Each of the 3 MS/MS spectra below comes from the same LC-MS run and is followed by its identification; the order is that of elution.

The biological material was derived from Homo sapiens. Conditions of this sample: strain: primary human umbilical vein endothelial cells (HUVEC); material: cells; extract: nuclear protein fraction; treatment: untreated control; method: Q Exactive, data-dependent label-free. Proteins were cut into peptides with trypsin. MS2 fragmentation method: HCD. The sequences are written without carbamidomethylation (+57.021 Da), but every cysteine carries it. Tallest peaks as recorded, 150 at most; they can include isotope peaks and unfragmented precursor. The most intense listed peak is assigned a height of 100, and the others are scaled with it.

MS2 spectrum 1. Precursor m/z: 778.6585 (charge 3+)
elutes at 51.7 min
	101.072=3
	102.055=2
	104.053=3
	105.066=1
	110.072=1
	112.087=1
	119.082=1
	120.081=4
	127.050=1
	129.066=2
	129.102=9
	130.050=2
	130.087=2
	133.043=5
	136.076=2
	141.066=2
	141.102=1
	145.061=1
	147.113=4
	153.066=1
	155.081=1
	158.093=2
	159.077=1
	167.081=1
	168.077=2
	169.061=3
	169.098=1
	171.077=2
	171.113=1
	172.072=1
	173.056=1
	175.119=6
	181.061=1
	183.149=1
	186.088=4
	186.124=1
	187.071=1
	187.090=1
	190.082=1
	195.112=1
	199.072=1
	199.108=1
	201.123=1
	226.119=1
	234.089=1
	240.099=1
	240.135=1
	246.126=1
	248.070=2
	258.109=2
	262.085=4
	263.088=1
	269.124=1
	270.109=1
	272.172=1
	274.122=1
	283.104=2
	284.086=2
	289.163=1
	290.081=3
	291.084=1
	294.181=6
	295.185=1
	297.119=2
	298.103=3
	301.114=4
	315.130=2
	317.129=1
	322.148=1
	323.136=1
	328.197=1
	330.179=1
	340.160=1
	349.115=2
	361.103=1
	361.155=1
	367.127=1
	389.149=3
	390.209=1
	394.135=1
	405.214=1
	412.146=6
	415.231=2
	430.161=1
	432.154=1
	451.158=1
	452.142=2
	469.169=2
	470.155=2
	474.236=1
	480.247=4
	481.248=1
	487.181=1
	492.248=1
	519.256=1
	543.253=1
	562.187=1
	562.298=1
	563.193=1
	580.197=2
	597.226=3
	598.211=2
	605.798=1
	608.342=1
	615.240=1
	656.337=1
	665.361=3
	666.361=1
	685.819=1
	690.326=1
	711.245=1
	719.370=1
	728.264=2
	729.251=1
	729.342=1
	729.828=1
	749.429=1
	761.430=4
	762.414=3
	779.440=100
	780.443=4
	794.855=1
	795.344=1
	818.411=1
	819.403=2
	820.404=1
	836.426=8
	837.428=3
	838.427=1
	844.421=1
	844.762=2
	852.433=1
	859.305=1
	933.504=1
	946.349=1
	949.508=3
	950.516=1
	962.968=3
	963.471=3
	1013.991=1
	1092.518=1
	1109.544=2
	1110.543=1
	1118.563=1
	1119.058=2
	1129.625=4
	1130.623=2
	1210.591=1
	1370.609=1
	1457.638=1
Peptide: QGEN[Deamidated]GQMMSCTCLGNGKGEFK
Certainty: secure
Other candidates: none close
Chemical formula: C92H148N28O35S4
Precursor neutral mass: 2332.954 Da
Fragment annotation: y1-18 at 129.10, y8 at 836.43, y2 at 294.18, b4-18 at 412.15, Imm-C(cam) at 133.04, Imm-F at 120.08, y4 at 480.25, internal N[Deamidated]GQ at 301.11, internal CT at 262.09, b2 at 186.09, y1 at 147.11, Imm-M at 104.05, y9 at 949.51, b2-17 at 169.06, a1 at 101.07, y8 isotope at 837.43, y6 at 665.36, b6-18 at 597.23, b3-17 at 298.10, b6-17 at 598.21, y10 at 1109.54, b7-18 at 728.26, y1-17 at 130.09, b5-18 at 469.17, a2 at 158.09, b2-18 at 168.08, b3 at 315.13, internal SCT at 349.12, Imm-E at 102.06, b5-17 at 470.16, b3-18 at 297.12, internal SC at 248.07, y8-17 at 819.40, internal CL-28 at 246.13, b7-17 at 729.25, b5 at 487.18, internal CL at 274.12, y11 at 1210.59, y9 isotope at 950.52, y10 isotope at 1110.54, b8-18 at 859.31, b2 isotope at 187.09, y8-17 isotope at 820.40, y5 at 608.34, y6 isotope at 666.36, internal GN at 172.07, internal GE at 187.07, internal N[Deamidated]G-28 at 145.06, y8 2nd isotope at 838.43, y4 isotope at 481.25, internal GK at 186.12, internal LG at 171.11, internal MM at 263.09, y10-17 at 1092.52, internal N[Deamidated]G at 173.06, internal CT-28 at 234.09, y2 isotope at 295.19, y13 at 1457.64, y14^2 at 794.86, y12 at 1370.61, y8-18 at 818.41, b9-18 at 946.35, y3-18 at 405.21, internal N[Deamidated]GQM at 432.15, internal GQM at 317.13, y12^2 at 685.82, y7^2 at 390.21, b4 at 430.16, y11^2 at 605.80, internal GE-28 at 159.08, b6 at 615.24

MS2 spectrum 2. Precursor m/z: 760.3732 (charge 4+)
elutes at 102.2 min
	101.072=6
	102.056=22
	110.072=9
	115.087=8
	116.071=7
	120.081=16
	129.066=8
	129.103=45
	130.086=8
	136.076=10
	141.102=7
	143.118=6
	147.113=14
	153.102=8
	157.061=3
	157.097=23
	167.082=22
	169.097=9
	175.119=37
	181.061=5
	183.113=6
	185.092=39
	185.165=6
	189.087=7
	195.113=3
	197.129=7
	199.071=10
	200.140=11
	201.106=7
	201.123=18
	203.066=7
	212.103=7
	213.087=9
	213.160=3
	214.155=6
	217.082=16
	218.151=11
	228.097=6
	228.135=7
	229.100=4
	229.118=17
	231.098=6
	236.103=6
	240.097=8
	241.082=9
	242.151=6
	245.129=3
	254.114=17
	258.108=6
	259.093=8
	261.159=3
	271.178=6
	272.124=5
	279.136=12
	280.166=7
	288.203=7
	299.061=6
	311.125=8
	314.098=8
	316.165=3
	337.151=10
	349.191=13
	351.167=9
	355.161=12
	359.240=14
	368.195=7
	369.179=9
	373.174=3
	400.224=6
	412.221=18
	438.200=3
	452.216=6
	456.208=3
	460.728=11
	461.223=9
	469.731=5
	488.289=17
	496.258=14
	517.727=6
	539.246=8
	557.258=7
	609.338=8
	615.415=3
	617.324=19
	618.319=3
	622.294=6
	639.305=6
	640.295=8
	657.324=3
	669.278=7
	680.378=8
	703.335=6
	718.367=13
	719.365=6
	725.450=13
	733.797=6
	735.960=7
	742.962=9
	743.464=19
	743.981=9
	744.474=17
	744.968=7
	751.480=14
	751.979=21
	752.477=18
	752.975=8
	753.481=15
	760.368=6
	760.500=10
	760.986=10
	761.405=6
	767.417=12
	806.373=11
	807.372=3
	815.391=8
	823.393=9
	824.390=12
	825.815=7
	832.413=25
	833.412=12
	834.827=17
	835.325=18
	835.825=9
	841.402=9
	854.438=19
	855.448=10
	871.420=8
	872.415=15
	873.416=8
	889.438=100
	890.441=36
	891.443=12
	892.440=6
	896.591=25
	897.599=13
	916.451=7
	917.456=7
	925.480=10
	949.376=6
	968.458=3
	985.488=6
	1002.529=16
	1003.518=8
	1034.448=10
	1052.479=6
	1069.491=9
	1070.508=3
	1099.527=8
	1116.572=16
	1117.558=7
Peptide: QEKPSSPSPMPSSTPSPSLNLGNTEEAIR
Certainty: probable
Other candidates: none close
Chemical formula: C127H208N36O48S
Precursor neutral mass: 3037.464 Da
Fragment annotation: y8 at 889.44, b3-17^2 at 185.09, y1 at 175.12, y8 isotope at 890.44, y7 at 832.41, Imm-E at 102.06, y5 at 617.32, internal PSLN at 412.22, y4 at 488.29, internal PSS-18 at 254.11, y10 at 1116.57, y9 at 1002.53, y8-17 at 872.42, y3 at 359.24, y6 at 718.37, y8 2nd isotope at 891.44, y7 isotope at 833.41, b8-17 at 824.39, b9-18^2 at 460.73, b10 at 1069.49, b2-17 at 241.08, b3-17 at 369.18, b9-17^2 at 461.22, b8 at 841.40, b8-18 at 823.39, y8-18 at 871.42, b2-18 at 240.10, b6-17 at 640.30, y8-17 isotope at 873.42, y21^2 at 1099.53, y7-17 at 815.39, internal PSSTPS at 557.26, y2 at 288.20, b3-18 at 368.20, b2 at 258.11, p^4 at 760.37, b10-17 at 1052.48, a1 at 101.07, y6 isotope at 719.37, b6-18 at 639.31, y2-17 at 271.18, y19^2 at 985.49, y8 3rd isotope at 892.44, internal PSS at 272.12, b9^2 at 469.73, b6 at 657.32, internal PSSPS at 456.21, internal PSST at 373.17

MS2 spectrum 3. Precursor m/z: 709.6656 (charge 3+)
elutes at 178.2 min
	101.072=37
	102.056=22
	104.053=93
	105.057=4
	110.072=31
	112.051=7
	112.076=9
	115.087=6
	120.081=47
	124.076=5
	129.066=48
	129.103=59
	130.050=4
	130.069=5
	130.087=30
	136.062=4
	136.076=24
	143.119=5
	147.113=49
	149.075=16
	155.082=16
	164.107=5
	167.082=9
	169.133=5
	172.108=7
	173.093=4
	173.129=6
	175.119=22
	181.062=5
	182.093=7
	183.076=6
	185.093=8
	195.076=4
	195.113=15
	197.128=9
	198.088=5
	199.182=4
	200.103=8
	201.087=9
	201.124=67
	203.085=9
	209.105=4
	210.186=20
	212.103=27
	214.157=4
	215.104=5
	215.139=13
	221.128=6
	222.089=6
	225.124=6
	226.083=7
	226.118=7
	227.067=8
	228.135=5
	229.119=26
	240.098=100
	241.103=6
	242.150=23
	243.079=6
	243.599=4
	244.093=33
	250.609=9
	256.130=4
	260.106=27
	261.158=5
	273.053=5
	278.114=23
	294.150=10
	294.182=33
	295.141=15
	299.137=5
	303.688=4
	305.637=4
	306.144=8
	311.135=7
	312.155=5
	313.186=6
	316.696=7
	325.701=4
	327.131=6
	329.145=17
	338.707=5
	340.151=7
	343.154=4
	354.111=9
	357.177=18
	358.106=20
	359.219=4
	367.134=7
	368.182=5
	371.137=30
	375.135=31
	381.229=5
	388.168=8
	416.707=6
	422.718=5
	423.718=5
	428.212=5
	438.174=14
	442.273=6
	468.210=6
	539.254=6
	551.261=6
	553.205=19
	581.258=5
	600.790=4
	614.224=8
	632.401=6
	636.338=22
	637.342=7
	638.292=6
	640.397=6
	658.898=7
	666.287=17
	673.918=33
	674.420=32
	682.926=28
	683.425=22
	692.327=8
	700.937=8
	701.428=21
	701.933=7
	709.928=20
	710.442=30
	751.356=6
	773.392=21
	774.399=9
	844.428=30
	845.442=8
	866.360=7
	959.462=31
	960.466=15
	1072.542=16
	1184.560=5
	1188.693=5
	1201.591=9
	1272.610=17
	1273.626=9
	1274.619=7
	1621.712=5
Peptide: [Gln->pyro-Glu]-QQMQDIQAEIDAHNDIFK
Certainty: secure
Other candidates: none close
Chemical formula: C91H139N25O32S
Precursor neutral mass: 2125.975 Da
Fragment annotation: b2 at 240.10, Imm-M at 104.05, y1-18 at 129.10, y1 at 147.11, Imm-F at 120.08, Imm-Q at 101.07, y2 at 294.18, y8 at 959.46, Imm-H at 110.07, internal MQD at 375.14, b3 at 371.14, y7 at 844.43, y1-17 at 130.09, a2 at 212.10, Imm-E at 102.06, y5 at 636.34, y6 at 773.39, internal QDI at 357.18, y11 at 1272.61, internal QAE at 329.15, y9 at 1072.54, y8 isotope at 960.47, internal DAHN at 438.17, y10 at 1201.59, b3-17 at 354.11, y6 isotope at 774.40, b5 at 614.22, y12-17^2 at 692.33, internal QMQ at 388.17, internal HND at 367.13, y5 isotope at 637.34, internal QAE-18 at 311.14, b2 isotope at 241.10, b2-18 at 222.09, internal IQA at 313.19, internal DIQA at 428.21, y10-17 at 1184.56, y7^2 at 422.72, Imm-M isotope at 105.06